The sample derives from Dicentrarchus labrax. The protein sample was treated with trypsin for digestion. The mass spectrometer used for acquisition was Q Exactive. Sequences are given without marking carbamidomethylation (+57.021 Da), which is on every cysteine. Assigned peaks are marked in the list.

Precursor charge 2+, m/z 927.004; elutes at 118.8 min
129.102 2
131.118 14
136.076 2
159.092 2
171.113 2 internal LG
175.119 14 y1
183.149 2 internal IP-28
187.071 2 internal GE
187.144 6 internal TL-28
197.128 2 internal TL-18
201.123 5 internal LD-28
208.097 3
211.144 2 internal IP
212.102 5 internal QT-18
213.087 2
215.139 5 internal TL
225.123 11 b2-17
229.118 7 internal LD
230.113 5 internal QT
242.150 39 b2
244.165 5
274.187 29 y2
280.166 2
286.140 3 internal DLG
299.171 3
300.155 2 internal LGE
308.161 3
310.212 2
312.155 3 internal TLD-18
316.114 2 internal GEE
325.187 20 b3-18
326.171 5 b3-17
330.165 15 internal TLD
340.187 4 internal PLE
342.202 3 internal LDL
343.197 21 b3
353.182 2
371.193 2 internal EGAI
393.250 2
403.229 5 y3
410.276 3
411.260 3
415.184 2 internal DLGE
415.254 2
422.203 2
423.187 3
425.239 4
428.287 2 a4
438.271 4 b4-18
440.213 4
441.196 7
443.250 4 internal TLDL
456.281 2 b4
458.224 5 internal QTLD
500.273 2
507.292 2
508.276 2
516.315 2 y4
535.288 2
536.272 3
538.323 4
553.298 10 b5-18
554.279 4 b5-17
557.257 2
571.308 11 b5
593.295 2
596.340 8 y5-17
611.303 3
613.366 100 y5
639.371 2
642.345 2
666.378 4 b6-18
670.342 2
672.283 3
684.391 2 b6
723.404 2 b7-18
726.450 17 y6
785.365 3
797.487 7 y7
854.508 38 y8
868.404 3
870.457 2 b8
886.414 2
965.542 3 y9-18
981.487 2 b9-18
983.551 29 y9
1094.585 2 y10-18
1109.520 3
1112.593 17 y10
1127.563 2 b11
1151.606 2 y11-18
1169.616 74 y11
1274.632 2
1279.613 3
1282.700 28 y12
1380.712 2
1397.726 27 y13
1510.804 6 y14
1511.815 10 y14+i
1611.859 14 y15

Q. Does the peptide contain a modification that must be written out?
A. No, none to report.

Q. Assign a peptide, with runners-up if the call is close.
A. LQTLDLGEEGAIPLEVR (prob. 99%)

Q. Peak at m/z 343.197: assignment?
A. For m/z 343.197, the assignment is b3: the first 3 residues (LQT), charge 1+.

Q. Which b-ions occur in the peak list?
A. b2, b3, b4, b5, b6, b8 and b11.